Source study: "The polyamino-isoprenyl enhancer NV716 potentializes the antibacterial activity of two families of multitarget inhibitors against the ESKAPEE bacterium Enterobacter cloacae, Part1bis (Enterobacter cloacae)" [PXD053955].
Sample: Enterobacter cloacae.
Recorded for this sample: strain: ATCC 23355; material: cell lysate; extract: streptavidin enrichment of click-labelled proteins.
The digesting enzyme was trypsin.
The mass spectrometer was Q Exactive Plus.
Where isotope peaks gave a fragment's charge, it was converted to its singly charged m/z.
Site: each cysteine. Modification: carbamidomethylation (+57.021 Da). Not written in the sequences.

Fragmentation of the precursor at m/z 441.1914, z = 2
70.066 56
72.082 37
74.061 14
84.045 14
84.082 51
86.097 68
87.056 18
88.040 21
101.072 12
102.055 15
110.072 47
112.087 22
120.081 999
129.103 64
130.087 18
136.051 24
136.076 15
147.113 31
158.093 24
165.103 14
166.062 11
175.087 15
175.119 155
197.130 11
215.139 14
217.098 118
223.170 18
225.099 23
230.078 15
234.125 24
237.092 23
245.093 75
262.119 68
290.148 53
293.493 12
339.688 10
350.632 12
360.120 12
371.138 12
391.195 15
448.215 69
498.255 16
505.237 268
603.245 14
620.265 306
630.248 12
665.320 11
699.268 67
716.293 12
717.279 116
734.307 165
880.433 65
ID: FNDGGTDR (high)
Bond coverage: 7 of 7; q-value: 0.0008; Protein: SMP-30/gluconolactonase/LRE family protein (HWQ14_10810, A0A7H8UE70); Protein positions: 100-107; Organism: Enterobacter cloacae
Assignments: 74.06 Imm-T, 87.06 Imm-N, 88.04 Imm-D, 112.09 Imm-R-NH3, 120.08 Imm-F, 158.09 y1-NH3, 175.12 y1, 230.08 int(ND), 234.13 a2, 245.09 b2-NH3, 262.12 b2, 290.15 y2, 360.12 b3-NH3, 391.20 y3, 448.22 y4, 505.24 y5, 620.27 y6, 716.29 y7-H2O, 717.28 y7-NH3, 734.31 y7